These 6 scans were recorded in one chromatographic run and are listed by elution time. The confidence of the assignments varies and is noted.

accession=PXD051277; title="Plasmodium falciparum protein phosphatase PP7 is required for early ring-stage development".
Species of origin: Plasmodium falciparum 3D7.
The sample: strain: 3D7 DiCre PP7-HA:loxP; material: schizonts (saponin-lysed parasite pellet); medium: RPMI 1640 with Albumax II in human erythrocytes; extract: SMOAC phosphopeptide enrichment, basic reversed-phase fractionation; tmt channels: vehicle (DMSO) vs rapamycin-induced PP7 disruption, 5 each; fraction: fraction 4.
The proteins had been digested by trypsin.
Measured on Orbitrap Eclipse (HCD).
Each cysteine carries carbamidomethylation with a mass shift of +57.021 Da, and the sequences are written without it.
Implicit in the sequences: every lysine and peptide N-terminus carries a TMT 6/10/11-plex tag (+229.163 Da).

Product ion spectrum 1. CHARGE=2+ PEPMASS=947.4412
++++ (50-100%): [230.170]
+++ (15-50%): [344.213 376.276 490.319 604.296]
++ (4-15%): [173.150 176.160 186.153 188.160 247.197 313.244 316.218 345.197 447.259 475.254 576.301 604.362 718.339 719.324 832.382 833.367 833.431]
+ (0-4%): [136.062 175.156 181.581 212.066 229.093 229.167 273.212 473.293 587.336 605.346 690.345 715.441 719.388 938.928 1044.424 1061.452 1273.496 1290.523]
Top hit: NMENNNN[Deamidated]NDNNK
Certainty: 45%
Competing matches: NMENN[Deamidated]NNNDNNK, 25%; NMEN[Deamidated]NNNNDNNK, 20%; NMENNN[Deamidated]NNDNNK, 5%
Taxon: Plasmodium falciparum | Neutral mass: 1892.868 Da
Peak labels (top candidate): 229.09 internal-NN, 230.17 cleaved tag, 316.22 a_1, 344.21 b_1, 376.28 y_1, 447.26 a_2, 473.29 y_2-NH3, 475.25 b_2, 490.32 y_2, 576.30 a_3, 587.34 y_3-NH3, 604.30 b_3, 604.36 y_3, 690.35 a_4, 718.34 b_4, 719.39 y_4, 832.38 b_5, 833.43 y_5, 938.93 prec-NH3²⁺, 1044.42 b_7-NH3, 1061.45 b_7, 1273.50 b_9-NH3, 1290.52 b_9

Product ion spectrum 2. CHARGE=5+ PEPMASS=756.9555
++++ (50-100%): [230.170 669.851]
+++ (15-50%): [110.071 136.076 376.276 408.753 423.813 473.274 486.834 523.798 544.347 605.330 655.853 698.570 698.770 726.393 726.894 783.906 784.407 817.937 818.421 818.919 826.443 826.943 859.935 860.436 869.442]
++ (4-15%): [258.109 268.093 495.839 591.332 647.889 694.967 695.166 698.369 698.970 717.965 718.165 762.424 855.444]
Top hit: NKDETYEIDS[Phospho]TVENDS[Phospho]HDGS[Phospho]LKK
Certainty: 55%
Competing matches: NKDETYEIDS[Phospho]T[Phospho]VENDSHDGS[Phospho]LKK, 20%; NKDETYEIDST[Phospho]VENDS[Phospho]HDGS[Phospho]LKK, 20%
Taxon: Plasmodium falciparum | Neutral mass: 3779.741 Da
Peak labels (top candidate): 110.07 H immonium, 136.08 Y immonium, 230.17 cleaved tag, 376.28 y_1, 408.75 b_3²⁺, 423.81 y_3²⁺, 473.27 b_4²⁺, 486.83 y_5-H3PO4²⁺, 523.80 b_5²⁺, 544.35 y_6-H3PO4²⁺, 605.33 b_6²⁺, 669.85 b_7²⁺, 726.39 b_8²⁺, 726.89 b_8²⁺+i, 783.91 b_9²⁺, 784.41 b_9²⁺+i, 818.42 b_10-H3PO4²⁺, 818.92 b_10-H3PO4²⁺+i

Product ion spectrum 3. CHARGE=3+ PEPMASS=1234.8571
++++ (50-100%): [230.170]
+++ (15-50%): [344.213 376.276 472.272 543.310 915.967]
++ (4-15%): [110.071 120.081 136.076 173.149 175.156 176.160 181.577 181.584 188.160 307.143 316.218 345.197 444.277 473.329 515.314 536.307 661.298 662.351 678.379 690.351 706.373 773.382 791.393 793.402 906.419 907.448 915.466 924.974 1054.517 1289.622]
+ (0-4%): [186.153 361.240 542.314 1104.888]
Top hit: NQAYSNFYAKS[Phospho]DLPS[Phospho]S[Phospho]NIDEGS[Phospho]CK
Certainty: 85%
Competing matches: none found
Formula: C138[13C]12H235N34[15N]3O61P4S | Taxon: Plasmodium falciparum | Neutral mass: 3701.549 Da | Order not shown by the fragments: Y8-S22
Peak labels: 120.08 F immonium, 136.08 Y immonium, 230.17 cleaved tag, 316.22 a_1, 344.21 b_1, 376.28 y_1, 444.28 a_2, 472.27 b_2, 515.31 a_3, 536.31 y_2, 543.31 b_3, 662.35 y_4-H3PO4, 678.38 a_4, 706.37 b_4, 791.39 y_5-H3PO4, 793.40 b_5, 906.42 y_6-H3PO4, 907.45 b_6, 915.47 b_12-H3PO4²⁺, 1054.52 b_7

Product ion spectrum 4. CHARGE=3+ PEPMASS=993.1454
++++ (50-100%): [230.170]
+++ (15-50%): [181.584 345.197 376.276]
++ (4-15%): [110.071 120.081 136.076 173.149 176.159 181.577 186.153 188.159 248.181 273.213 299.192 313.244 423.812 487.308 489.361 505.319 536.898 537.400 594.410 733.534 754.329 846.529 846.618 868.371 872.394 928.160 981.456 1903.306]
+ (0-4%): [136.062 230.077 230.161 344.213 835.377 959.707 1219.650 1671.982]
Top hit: N[Deamidated]Y[Phospho]MDNLES[Phospho]STEDDIIIKK isolated at M+1
Certainty: 60%
Competing matches: NY[Phospho]MDN[Deamidated]LES[Phospho]STEDDIIIKK isolated at M+1, 10%
Neutral mass: 2976.414 Da (M+1 peak)
Peak labels (top candidate): 136.08 Y immonium, 230.17 cleaved tag, 345.20 b_1, 376.28 y_1, 423.81 y_3²⁺, 536.90 y_5²⁺, 537.40 y_5²⁺+i, 594.41 y_6²⁺, 733.53 y_2, 846.62 y_3, 959.71 y_4

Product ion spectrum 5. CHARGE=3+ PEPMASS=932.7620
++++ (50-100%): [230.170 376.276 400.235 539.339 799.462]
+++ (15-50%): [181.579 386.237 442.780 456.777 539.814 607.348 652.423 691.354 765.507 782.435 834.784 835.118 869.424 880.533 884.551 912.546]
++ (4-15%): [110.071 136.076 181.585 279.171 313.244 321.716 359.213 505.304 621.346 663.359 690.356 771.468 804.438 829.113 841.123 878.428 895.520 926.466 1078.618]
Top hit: GRNIELPS[Phospho]YS[Phospho]S[Phospho]NEDLIYK
Certainty: 95%
Competing matches: none found
Formula: C108[13C]8H187N26[15N]2O45P3 | Taxon: Plasmodium falciparum | Neutral mass: 2795.264 Da | Order not shown by the fragments: G1-N3, I4-E5, S8-E13
Peak labels: 136.08 Y immonium, 230.17 cleaved tag, 279.17 b_3²⁺, 376.28 y_1, 400.24 b_5²⁺, 456.78 b_6²⁺, 505.30 b_7²⁺, 539.34 y_2, 539.81 b_8-H3PO4²⁺, 621.35 b_9-H3PO4²⁺, 652.42 y_3, 765.51 y_4, 771.47 a_5, 782.44 b_5-NH3, 799.46 b_5, 880.53 y_5, 884.55 a_6, 895.52 b_6-NH3, 912.55 b_6, 1078.62 b_8-H3PO4

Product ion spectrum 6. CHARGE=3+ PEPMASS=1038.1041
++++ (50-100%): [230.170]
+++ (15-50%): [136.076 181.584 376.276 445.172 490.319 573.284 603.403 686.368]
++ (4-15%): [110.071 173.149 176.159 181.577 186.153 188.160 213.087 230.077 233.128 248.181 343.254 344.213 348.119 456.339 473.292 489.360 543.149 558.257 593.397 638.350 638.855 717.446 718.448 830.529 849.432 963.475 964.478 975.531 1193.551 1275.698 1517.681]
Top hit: NNDIYNNDDS[Phospho]SVPY[Phospho]S[Phospho]DLNINK
Certainty: 25%
Competing matches: NNDIYNNDDS[Phospho]S[Phospho]VPYS[Phospho]DLNINK, 25%; NNDIYNNDDSS[Phospho]VPY[Phospho]S[Phospho]DLNINK, 20%; NNDIYNNDDS[Phospho]S[Phospho]VPY[Phospho]SDLNINK, 20%
Taxon: Plasmodium falciparum | Neutral mass: 3111.290 Da
Peak labels (top candidate): 136.08 Y immonium, 230.17 cleaved tag, 344.21 b_1, 376.28 y_1, 473.29 y_2-NH3, 490.32 y_2, 573.28 b_3, 603.40 y_3, 686.37 b_4, 717.45 y_4, 830.53 y_5, 849.43 b_5, 963.48 b_6, 964.48 b_6+i